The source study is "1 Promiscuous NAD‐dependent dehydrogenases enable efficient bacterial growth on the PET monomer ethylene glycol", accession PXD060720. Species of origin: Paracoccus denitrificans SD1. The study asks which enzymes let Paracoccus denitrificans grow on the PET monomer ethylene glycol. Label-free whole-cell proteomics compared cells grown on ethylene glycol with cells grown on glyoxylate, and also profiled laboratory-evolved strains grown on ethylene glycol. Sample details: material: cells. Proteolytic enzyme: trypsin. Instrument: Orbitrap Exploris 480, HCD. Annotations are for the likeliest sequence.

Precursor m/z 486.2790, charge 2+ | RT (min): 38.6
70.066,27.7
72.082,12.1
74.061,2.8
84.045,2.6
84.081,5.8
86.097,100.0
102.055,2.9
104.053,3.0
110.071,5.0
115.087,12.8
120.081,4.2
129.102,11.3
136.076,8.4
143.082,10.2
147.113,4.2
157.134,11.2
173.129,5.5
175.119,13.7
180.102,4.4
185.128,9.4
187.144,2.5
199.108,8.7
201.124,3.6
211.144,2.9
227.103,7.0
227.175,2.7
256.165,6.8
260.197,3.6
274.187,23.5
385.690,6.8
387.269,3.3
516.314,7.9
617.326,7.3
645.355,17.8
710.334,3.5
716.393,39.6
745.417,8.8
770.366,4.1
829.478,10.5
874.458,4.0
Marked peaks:
m/z 86.097: immonium L/I
m/z 716.393: y6
m/z 274.187: y2
m/z 645.355: y5
m/z 175.119: y1
m/z 115.087: a2
m/z 72.082: immonium V
m/z 157.134: int AI-CO
m/z 829.478: y7
m/z 143.082: b2
m/z 185.128: int AI
m/z 516.314: y4
m/z 256.165: b3
m/z 387.269: y3
m/z 102.055: immonium E
m/z 84.045: immonium E-H2O
Peptide: AAIAEEIVR
Conf.: 0.99
Modifications: none; Intensity explained: 66%; Bond coverage: 7 of 8; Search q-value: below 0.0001; Protein: Peptidoglycan-binding domain 1 protein (Pden_0537, A1AZF5); Order taken from the database: none